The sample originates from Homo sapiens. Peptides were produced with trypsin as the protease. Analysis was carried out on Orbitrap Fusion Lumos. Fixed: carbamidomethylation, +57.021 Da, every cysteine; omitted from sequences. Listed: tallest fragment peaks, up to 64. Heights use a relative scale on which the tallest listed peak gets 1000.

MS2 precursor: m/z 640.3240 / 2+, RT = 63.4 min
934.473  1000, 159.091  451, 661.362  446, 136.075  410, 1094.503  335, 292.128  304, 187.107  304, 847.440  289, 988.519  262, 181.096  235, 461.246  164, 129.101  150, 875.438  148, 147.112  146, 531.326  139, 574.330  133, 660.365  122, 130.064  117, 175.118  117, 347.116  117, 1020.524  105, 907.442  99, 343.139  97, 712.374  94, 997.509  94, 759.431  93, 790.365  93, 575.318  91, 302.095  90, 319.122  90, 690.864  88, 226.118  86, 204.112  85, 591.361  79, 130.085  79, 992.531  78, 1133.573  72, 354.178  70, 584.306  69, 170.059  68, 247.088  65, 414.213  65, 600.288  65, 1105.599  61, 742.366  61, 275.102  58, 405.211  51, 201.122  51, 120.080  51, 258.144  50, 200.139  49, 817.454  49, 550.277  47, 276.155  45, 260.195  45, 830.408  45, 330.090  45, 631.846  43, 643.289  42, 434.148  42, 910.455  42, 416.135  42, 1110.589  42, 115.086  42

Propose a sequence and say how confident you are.
1) YQLYHWLEK, 99%

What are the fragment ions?
y1: 147.112
y2: 276.155
y4: 575.318
y5: 712.374
y6: 875.438
y7: 988.519
b2: 292.128
b3: 405.211
y1-18: 129.101
y1-17: 130.085
y2-18: 258.144
y8-17^2: 550.277
b2-17: 275.102
int LYH: 414.213
int LYHW: 600.288
Y immonium: 136.075
W immonium: 159.091

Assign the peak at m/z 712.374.
The ion at m/z 712.374 is y5, corresponding to the last 5 residues (HWLEK), charge 1+.

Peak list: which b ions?
b2 and b3.

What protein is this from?
DmX-like protein 1 (DMXL1, Q9Y485), residues 2057 to 2065.